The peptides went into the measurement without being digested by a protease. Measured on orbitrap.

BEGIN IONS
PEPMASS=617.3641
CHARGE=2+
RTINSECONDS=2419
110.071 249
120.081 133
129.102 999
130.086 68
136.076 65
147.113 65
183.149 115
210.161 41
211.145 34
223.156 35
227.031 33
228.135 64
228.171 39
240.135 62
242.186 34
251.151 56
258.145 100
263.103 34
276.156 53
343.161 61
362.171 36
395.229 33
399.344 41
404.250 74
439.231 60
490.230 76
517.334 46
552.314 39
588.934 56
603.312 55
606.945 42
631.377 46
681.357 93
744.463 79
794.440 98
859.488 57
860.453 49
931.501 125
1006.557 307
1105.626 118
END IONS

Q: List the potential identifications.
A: KVFDINLKEK
Match probability: 0.99
Also possible: none

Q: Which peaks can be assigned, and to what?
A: y1-H2O = 129.102, y8 = 1006.557, imm. F = 120.081, y9 = 1105.626, y2-H2O = 258.145, y6 = 744.463, int(FDIN) = 490.230, y3 = 404.250, y1-NH3 = 130.086, y1 = 147.113, int(DIN) = 343.161, y7 = 859.488, y2 = 276.156, y4 = 517.334, y5 = 631.377, b2-H2O = 210.161, b2 = 228.171, int(VFD) = 362.171, b2-NH3 = 211.145

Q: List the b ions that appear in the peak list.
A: b2.

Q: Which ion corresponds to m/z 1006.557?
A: The peak at m/z 1006.557 is the ion y8, which here means the last 8 residues (FDINLKEK), charge 1+.